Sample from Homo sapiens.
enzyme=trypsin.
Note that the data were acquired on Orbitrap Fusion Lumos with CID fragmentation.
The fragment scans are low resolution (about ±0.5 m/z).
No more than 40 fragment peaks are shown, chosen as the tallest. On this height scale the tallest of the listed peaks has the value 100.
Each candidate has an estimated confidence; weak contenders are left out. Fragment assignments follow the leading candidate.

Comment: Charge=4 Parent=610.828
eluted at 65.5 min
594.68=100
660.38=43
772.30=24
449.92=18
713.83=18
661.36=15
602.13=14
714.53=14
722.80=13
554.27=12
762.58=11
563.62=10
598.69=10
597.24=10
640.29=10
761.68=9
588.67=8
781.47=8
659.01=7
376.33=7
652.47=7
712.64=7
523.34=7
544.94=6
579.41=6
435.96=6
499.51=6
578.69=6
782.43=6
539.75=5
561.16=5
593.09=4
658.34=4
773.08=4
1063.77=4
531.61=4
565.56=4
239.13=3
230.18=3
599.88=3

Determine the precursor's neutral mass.
Subtract 1.00728 from the m/z and multiply the result by 4: 2439.283 Da.

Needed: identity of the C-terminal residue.
Lysine, written K.

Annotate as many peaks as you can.
  376.33 y1 +K(tmt)
  523.34 y2 +F
  652.47 y3 +E
  781.47 y4 +E
  602.13 y8²⁺
  658.34 y9²⁺ +I
  722.80 y10²⁺ +Q
  772.30 y11²⁺ +V
  594.68 y13³⁺ +TH
  660.38 b4
  449.92 b6²⁺ +TH
  499.51 b7²⁺ +V
  563.62 b8²⁺ +Q
  712.64 b11²⁺ +IGQ
  597.24 b14³⁺ +VHE
  640.29 b15³⁺ +E
  554.27 b13³⁺ or b8-H2O²⁺
  588.67 y13-H2O³⁺ or y13-NH3³⁺
  661.36 b4 13C

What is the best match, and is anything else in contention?
(tmt)-SVEDTHVQIGQVHEEFK(tmt)
Probability correct: 0.99

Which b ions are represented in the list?
b4, b6, b7, b8, b11, b14 and b15.

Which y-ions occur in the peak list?
y1, y2, y3, y4, y8, y9, y10, y11 and y13.